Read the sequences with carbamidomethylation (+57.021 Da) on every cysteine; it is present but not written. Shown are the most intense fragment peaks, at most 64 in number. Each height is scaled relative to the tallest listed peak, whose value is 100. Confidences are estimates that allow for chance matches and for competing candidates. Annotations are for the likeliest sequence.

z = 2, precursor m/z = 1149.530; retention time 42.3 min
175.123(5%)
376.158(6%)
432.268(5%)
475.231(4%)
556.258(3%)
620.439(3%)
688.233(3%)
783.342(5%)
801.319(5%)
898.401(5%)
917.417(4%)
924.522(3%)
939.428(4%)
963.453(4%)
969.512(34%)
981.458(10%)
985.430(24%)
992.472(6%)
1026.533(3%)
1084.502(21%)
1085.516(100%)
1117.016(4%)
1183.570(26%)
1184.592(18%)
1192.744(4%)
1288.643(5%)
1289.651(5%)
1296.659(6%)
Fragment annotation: 783.342 = y6
Assignment: APKTDMDNQIVVSDYAQMDR selected as M+1
Certainty: 50%
Alternatives: APKTDMDN(+0.98)QIVVSDYAQMDR (5%)

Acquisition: Material from Homo sapiens was analysed. The method of fragmentation was HCD.